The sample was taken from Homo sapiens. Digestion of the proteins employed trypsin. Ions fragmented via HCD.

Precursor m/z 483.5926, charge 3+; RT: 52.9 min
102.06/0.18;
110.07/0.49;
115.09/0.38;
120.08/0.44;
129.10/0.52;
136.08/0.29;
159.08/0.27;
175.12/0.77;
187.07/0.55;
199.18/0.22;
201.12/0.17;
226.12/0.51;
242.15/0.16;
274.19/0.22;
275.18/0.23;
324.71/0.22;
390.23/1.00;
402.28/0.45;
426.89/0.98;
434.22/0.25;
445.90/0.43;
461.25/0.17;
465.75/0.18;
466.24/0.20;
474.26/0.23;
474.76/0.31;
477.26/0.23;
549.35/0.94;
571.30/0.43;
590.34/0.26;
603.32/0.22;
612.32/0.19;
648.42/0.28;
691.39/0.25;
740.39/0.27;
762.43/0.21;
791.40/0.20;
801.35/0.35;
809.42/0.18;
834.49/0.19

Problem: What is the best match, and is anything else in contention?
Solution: LGHGSYGEVFKVR
ID confidence: very high, 99%
Runners-up: none found

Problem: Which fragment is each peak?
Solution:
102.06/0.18 immonium E;
110.07/0.49 immonium H;
115.09/0.38 ?;
120.08/0.44 immonium F;
129.10/0.52 ?;
136.08/0.29 immonium Y;
159.08/0.27 ?;
175.12/0.77 y1;
187.07/0.55 ?;
199.18/0.22 ?;
201.12/0.17 ?;
226.12/0.51 ?;
242.15/0.16 ?;
274.19/0.22 y2;
275.18/0.23 y4 2+;
324.71/0.22 y5 2+;
390.23/1.00 ?;
402.28/0.45 y3;
426.89/0.98 y11 3+;
434.22/0.25 b5-H2O;
445.90/0.43 y12 3+;
461.25/0.17 ?;
465.75/0.18 ?;
466.24/0.20 ?;
474.26/0.23 ?;
474.76/0.31 ?;
477.26/0.23 ?;
549.35/0.94 y4;
571.30/0.43 y10 2+;
590.34/0.26 ?;
603.32/0.22 ?;
612.32/0.19 ?;
648.42/0.28 y5;
691.39/0.25 ?;
740.39/0.27 ?;
762.43/0.21 ?;
791.40/0.20 ?;
801.35/0.35 b8;
809.42/0.18 ?;
834.49/0.19 y7